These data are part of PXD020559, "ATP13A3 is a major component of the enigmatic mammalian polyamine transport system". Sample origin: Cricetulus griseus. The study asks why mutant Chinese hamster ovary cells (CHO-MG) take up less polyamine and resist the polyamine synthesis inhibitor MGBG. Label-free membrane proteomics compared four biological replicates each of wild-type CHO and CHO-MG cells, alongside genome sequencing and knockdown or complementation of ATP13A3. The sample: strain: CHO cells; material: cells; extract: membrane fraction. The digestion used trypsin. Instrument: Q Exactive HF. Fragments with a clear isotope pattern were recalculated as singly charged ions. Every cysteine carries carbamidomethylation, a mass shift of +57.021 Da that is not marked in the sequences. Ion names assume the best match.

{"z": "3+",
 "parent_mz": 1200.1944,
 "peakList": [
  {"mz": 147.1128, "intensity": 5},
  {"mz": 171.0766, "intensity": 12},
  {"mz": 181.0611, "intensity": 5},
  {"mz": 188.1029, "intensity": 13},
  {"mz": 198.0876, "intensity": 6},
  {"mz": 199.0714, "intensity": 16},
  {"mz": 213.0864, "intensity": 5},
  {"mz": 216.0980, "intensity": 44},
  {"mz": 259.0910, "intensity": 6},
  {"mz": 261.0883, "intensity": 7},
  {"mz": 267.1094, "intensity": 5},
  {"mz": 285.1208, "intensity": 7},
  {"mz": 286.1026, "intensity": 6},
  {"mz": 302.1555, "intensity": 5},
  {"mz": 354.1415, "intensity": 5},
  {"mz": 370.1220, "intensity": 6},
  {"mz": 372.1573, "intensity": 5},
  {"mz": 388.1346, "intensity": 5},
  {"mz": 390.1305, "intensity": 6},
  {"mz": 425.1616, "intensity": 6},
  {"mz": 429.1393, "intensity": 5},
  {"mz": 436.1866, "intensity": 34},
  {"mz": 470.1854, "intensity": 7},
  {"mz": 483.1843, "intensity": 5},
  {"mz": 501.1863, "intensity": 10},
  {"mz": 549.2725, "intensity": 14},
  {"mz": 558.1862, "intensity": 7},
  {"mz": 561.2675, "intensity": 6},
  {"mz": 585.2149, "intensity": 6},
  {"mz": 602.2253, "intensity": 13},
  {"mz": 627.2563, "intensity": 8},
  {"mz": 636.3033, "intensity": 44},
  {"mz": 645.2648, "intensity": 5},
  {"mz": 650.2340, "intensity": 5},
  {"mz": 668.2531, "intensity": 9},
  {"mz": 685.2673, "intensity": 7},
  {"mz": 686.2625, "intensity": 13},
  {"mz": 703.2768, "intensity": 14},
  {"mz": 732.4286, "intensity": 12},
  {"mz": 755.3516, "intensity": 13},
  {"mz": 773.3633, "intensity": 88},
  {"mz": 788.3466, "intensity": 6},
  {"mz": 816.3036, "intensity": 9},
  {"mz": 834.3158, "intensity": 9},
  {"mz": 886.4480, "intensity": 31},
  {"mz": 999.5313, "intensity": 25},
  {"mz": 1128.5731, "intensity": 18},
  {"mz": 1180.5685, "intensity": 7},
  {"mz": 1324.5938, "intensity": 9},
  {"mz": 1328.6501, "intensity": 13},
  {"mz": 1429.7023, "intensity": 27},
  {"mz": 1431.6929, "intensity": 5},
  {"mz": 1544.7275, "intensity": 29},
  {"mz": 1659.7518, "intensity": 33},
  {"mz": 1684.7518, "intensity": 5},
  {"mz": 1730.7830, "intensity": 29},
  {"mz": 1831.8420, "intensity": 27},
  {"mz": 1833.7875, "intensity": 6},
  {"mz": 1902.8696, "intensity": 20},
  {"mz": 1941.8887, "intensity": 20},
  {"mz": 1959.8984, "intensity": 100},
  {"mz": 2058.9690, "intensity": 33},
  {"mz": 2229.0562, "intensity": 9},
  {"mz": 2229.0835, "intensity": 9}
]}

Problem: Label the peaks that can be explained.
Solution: y1 = 147.11 | a2 = 188.10 | b2-H2O = 198.09 | b2-NH3 = 199.07 | b2 = 216.10 | int. EE = 259.09 | int. ME = 261.09 | b3-H2O = 285.12 | b3-NH3 = 286.10 | int. MGL = 302.16 | int. EEE-H2O = 370.12 | int. EEE = 388.13 | int. MEE = 390.13 | y3 = 436.19 | y4 = 549.27 | y5 = 636.30 | y6-H2O = 755.35 | y6 = 773.36 | y7 = 886.45 | y8 = 999.53 | y9 = 1128.57 | y22^2+ = 1180.57 | y11 = 1328.65 | y12 = 1429.70 | y13 = 1544.73 | y14 = 1659.75 | y15 = 1730.78 | y16 = 1831.84 | y17 = 1902.87 | y18-H2O = 1941.89 | y18 = 1959.90 | y19 = 2058.97 | y21 = 2229.08

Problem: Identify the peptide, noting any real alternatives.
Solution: NTSSETTMEEEMGLVGATADDTEAELIHSICEK (prob. 99%)

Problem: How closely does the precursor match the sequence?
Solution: Calculation gives m/z 1200.1954, hence an error of -0.9 ppm.

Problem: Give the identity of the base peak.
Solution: m/z 1959.8984 represents y18, namely the last 18 residues (GATADDTEAELIHSICEK), charge 1+.